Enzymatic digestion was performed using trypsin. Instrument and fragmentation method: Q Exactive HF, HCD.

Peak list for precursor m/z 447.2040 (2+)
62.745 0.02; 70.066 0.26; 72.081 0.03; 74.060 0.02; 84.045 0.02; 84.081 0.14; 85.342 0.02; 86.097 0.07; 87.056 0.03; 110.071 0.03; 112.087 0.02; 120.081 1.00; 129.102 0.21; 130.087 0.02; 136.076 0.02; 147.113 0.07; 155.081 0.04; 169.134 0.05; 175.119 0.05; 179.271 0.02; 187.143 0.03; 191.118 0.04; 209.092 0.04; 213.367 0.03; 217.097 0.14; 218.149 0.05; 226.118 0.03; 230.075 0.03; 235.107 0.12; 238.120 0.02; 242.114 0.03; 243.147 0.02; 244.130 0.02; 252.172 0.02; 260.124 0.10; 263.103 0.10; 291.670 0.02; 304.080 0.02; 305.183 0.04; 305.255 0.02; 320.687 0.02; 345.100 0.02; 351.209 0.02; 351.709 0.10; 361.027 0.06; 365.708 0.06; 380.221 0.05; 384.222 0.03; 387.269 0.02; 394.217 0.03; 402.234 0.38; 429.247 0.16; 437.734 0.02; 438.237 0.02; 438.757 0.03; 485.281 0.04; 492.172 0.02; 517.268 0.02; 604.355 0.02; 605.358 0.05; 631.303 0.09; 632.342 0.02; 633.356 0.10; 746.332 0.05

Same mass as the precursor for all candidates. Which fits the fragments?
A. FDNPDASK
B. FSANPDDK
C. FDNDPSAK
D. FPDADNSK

Pick C, FDNDPSAK.

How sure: 99%
Marked peaks: 120.081 = imm. F; 402.234 = y4; 70.066 = imm. P; 129.102 = y1-H2O; 84.081 = imm. K-NH3; 235.107 = a2; 263.103 = b2; 631.303 = y6; 147.113 = y1; 746.332 = y7; 218.149 = y2; 305.183 = y3; 87.056 = imm. N; 230.075 = int. DN; 384.222 = y4-H2O; 130.087 = y1-NH3; 492.172 = b4; 517.268 = y5